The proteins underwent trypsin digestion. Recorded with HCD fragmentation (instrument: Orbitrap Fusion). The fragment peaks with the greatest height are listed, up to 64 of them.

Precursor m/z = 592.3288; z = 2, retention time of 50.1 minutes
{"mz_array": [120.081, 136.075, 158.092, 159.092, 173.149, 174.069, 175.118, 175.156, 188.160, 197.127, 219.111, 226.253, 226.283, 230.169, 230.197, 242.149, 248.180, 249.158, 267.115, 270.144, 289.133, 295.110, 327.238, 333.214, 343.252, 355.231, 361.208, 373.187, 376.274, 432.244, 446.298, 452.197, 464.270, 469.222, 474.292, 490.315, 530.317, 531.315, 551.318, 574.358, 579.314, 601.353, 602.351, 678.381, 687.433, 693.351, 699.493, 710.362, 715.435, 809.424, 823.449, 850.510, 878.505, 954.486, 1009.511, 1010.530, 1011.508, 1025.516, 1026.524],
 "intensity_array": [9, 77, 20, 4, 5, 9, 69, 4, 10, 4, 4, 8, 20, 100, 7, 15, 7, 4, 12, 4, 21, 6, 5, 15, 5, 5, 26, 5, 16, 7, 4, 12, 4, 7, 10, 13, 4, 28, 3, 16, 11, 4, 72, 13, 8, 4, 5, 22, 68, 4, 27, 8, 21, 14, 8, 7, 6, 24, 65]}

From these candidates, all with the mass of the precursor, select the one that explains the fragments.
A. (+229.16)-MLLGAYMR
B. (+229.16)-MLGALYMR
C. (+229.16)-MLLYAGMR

(+229.16)-MLGALYMR, choice B. Count the b and y ions that match: 8 for A, 10 for B and 6 for C.

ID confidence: 0.99
Marked peaks:
136.075: immonium Y
158.092: y1-17
175.118: y1
230.169: cleaved tag
242.149: internal LGA
267.115: internal YM-28
289.133: y2-17
295.110: internal YM
333.214: a1
355.231: internal LGAL
361.208: b1
446.298: a2
452.197: y3-17
469.222: y3
474.292: b2
531.315: b3
574.358: a4
602.351: b4
710.362: y6
715.435: b5
823.449: y7
878.505: b6